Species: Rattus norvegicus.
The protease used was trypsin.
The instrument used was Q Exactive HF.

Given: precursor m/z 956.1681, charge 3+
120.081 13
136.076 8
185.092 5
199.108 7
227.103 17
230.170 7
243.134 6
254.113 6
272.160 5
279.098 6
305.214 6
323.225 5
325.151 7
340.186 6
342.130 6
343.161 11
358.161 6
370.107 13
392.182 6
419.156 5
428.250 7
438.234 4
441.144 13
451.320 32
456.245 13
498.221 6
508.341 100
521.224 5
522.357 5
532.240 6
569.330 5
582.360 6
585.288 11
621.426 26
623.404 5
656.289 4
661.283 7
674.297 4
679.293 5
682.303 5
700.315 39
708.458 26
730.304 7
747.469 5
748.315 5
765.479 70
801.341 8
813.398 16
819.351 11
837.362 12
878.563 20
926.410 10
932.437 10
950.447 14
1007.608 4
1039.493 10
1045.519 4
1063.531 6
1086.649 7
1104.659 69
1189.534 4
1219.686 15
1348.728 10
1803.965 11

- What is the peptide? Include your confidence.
  YDLESASAILPSSALEDPELGSLGK(tmtpro)
Assignment confidence: 0.99
Competing matches: none close

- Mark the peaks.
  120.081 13 ?
136.076 8 imm(Y)
185.092 5 internal PS
199.108 7 internal PE-CO
227.103 17 internal PE
230.170 7 ?
243.134 6 internal LE
254.113 6 ?
272.160 5 internal SAI
279.098 6 b2
305.214 6 intact tag
323.225 5 ?
325.151 7 ?
340.186 6 internal PEL
342.130 6 internal EDP
343.161 11 internal PSSA
358.161 6 internal DLE
370.107 13 ?
392.182 6 b3
419.156 5 ?
428.250 7 ?
438.234 4 ?
441.144 13 ?
451.320 32 y1
456.245 13 internal PSSAL
498.221 6 ?
508.341 100 y2
521.224 5 b4
522.357 5 ?
532.240 6 ?
569.330 5 ?
582.360 6 ?
585.288 11 internal PSSALE
621.426 26 y3
623.404 5 ?
656.289 4 ?
661.283 7 b6-H2O
674.297 4 ?
679.293 5 b6
682.303 5 ?
700.315 39 ?
708.458 26 y4
730.304 7 ?
747.469 5 y5-H2O
748.315 5 b7-H2O
765.479 70 y5
801.341 8 ?
813.398 16 ?
819.351 11 b8-H2O
837.362 12 b8
878.563 20 y6
926.410 10 ?
932.437 10 b9-H2O
950.447 14 b9
1007.608 4 y7
1039.493 10 ?
1045.519 4 b10-H2O
1063.531 6 b10
1086.649 7 y8-H2O
1104.659 69 y8
1189.534 4 ?
1219.686 15 y9
1348.728 10 y10
1803.965 11 y15

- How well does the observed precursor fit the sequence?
  From the calculated m/z, 956.1679, an error of +0.2 ppm follows.

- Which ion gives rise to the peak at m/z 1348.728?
  Identity of m/z 1348.728: y10 - the last 10 residues (EDPELGSLGK), charge 1+.

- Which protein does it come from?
  Rab11 family-interacting protein 5 (Rab11fip5, A0A0G2K1W1), residues 203 to 227.